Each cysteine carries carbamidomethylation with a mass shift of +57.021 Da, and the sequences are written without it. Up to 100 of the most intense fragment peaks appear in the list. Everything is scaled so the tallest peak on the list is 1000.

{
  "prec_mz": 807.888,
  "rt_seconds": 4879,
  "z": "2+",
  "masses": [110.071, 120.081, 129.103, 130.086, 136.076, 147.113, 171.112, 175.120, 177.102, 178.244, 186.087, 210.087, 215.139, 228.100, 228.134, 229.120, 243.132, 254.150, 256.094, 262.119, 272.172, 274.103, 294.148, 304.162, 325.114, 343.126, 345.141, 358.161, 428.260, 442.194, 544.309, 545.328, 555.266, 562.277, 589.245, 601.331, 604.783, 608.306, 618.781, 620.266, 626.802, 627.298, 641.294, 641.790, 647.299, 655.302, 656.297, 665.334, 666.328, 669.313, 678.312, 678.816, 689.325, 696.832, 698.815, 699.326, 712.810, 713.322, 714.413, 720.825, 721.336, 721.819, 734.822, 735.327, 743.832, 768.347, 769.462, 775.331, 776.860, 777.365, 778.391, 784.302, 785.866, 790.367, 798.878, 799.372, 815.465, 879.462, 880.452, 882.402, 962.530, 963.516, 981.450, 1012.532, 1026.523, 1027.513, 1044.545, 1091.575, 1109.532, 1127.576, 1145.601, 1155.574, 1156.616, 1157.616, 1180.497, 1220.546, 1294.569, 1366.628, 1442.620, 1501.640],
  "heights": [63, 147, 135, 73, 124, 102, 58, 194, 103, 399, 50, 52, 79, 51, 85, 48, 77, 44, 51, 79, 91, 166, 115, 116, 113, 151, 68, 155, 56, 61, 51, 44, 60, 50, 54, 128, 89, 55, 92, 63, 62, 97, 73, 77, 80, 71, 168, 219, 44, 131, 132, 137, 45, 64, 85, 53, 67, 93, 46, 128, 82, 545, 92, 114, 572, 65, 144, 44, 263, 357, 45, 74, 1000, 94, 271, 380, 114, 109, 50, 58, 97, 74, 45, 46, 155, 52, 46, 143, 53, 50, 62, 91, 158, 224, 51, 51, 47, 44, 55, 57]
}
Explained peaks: 147.113 (y1+), 294.148 (y2+), 608.306 (y5+), 665.334 (y6+), 879.462 (y8+), 1026.523 (y9+), 1155.574 (y10+), 274.103 (b3+), 589.245 (b6+), 129.103 (y1-H2O+), 130.086 (y1-NH3+), 544.309 (y5-CH4SO+), 601.331 (y6-CH4SO+), 714.413 (y7-CH4SO+), 815.465 (y8-CH4SO+), 962.530 (y9-CH4SO+), 1091.575 (y10-CH4SO+), 256.094 (b3-H2O+), 343.126 (b4-H2O+), 442.194 (b5-H2O+), 798.878 (prec-H2O++), 799.372 (prec-NH3++), 120.081 (imm. F)
Best hit: DGTSVEFTIGSNIM(+15.99)K
Chance of being right: 0.99
Elemental formula: C68H111N17O26S
Explained intensity: 25%
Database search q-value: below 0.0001
From protein: Copper amine oxidase-like protein (Moth_2343, Q2RG10)
Protein positions: 689-703
Species: Moorella thermoacetica
Measured neutral mass: 1613.761 Da

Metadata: Species of origin: Moorella thermoacetica ATCC 39073. Proteins were proteolysed with trypsin. Mass spectrometer Orbitrap Fusion Lumos, fragmentation HCD.